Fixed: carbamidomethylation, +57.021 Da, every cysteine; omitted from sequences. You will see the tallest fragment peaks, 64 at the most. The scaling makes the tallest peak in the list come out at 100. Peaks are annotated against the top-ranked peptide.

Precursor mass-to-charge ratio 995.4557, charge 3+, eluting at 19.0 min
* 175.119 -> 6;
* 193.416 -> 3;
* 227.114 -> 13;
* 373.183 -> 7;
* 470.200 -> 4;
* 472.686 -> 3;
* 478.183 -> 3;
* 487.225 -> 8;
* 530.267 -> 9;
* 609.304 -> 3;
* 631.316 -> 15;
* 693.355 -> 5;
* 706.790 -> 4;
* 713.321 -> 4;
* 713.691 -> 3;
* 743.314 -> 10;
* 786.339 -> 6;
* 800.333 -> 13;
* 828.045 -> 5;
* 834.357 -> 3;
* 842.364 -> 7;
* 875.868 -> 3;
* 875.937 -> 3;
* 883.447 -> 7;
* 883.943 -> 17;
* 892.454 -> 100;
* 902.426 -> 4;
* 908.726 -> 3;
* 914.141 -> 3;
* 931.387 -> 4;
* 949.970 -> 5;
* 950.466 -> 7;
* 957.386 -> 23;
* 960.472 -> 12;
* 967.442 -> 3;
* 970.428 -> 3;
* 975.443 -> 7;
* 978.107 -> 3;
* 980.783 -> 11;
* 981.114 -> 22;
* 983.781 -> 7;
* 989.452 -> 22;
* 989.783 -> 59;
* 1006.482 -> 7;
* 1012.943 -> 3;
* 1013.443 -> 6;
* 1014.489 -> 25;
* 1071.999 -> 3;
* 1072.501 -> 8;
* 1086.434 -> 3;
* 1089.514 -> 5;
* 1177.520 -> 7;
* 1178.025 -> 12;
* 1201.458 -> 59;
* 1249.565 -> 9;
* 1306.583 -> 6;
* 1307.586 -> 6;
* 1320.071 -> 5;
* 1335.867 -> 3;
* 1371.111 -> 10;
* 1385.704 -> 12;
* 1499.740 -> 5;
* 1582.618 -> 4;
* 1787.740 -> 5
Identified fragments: y(1) 175.119; y(5) 530.267; y(6) 631.316; y(9) 960.472; y(10) 1089.514; y(11)++ 609.304; y(13) 1385.704; y(13)++ 693.355; y(14) 1499.740; y(16)++ 892.454; y(17)++ 949.970; y(18)++ 1014.489; y(19)++ 1071.999; y(22)++ 1249.565; y(23)++ 1306.583; y(24)++ 1371.111; b(3) 373.183; b(4) 487.225; b(6) 713.321; b(7) 842.364; b(8) 957.386; b(9) 1086.434; b(10) 1201.458; b(12)++ 743.314; b(13)++ 800.333; b(17)++ 1012.943; b(20)++ 1177.520; b(23)++ 1320.071; y(10)-NH3 1072.501; y(16)-H2O++ 883.447; y(16)-NH3++ 883.943; b(2)-NH3 227.114; b(4)-NH3 470.200; b(13)-NH3 1582.618; b(15)-NH3++ 875.868; precursor-H2O+++ 989.452; precursor-NH3+++ 989.783; y(17)++ iso1 950.466; b(17)++ iso1 1013.443; b(20)++ iso1 1178.025
Leading candidate: SRENPEEDEDQRNPAKESLETPSNGR
Match confidence: near certain
Other contenders: none close
Calculated mass: 2983.3504 Da
Cleavages seen: 17 of 25
Protein match: Sterol O-acyltransferase 1 (SOAT1, P35610)
Protein's organism: Homo sapiens

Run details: Sample from Homo sapiens. Experimental condition: clinical group: histologically normal; time: fetal; material: testis; extract: basic reversed-phase peptide fractionation; method: basic reversed-phase fractionation, LTQ Orbitrap Elite; fraction: 01. For digestion, trypsin was used. Fragmentation by HCD.